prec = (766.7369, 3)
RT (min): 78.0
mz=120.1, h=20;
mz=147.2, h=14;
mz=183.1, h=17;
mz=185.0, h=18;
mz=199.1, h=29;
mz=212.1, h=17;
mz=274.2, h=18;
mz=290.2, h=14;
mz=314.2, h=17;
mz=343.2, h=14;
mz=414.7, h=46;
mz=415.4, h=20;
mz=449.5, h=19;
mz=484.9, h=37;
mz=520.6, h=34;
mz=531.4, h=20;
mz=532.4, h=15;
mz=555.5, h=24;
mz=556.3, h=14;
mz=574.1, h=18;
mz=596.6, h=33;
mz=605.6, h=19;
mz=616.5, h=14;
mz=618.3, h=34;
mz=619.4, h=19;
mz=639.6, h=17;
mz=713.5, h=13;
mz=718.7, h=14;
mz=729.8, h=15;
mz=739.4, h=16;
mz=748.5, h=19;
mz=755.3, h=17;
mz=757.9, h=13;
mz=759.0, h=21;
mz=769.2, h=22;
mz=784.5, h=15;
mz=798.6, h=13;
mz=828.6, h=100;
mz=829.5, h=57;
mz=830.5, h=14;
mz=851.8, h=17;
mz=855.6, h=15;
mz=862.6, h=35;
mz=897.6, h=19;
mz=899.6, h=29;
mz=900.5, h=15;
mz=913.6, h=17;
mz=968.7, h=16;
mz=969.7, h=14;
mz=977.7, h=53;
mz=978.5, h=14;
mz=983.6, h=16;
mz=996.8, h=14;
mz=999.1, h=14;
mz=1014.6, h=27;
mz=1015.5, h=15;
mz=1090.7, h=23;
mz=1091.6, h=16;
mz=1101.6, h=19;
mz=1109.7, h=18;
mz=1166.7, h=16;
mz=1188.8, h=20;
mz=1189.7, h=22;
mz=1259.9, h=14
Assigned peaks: 274.2 y2, 314.2 b3, 484.9 b10 2+, 520.6 b11 2+, 531.4 y5, 555.5 b5, 618.3 y6, 713.5 b7, 757.9 y16 2+, 784.5 b8 or b17 2+, 828.6 y8, 829.5 y8 13C, 897.6 b9, 899.6 y9, 900.5 y9 13C, 968.7 b10, 1014.6 y10, 1015.5 y10 13C, 1101.6 y11, 1188.8 y12
Top hit: LAELQSAALAAASSDAPISGAEVR (99%)
Modified residues: none | Calculated monoisotopic mass: 2297.1863 Da | Explained intensity: 39% | Protein's organism: Toxoplasma gondii | Measured neutral mass: 2297.189 Da | Order not fixed by the main ion series: L1-E3, L4-Q5, S6-A7, P17-I18, G20-E22, V23-R24

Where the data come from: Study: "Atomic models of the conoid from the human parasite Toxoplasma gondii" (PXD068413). Sample species: Toxoplasma gondii. The protein sample was treated with trypsin for digestion. Spectrometer: Orbitrap Eclipse. Expect fragment mass errors of up to 0.5 m/z.